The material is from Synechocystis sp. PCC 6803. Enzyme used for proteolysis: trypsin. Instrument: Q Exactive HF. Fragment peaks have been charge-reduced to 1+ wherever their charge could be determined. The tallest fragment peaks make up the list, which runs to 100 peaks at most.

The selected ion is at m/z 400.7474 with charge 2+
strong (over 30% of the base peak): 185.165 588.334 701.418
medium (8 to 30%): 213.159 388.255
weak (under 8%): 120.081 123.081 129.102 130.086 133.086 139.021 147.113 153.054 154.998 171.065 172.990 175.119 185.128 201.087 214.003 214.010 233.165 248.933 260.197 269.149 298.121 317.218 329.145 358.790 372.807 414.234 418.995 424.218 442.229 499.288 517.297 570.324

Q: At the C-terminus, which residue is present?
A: K = lysine.

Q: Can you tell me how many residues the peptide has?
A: It contains 8 residues.

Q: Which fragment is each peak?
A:
| m/z | ion |
|---|---|
| 129.102 | y1-H2O |
| 130.086 | y1-NH3 |
| 147.113 | y1 |
| 185.128 | internal LA |
| 185.165 | a2 |
| 201.087 | internal AE |
| 213.159 | b2 |
| 260.197 | y2 |
| 317.218 | y3 |
| 329.145 | internal AEAG |
| 388.255 | y4 |
| 499.288 | y5-H2O |
| 517.297 | y5 |
| 570.324 | y6-H2O |
| 588.334 | y6 |
| 701.418 | y7 |

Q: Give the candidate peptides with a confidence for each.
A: VLAEAGLK
Estimated confidence: secure

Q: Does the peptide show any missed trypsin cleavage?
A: None.

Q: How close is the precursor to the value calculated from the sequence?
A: Expected m/z 400.7475; deviation -0.1 ppm.

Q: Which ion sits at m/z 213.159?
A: The signal at m/z 213.159 corresponds to b2, namely the first 2 residues (VL), charge 1+.

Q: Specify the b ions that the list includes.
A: b2.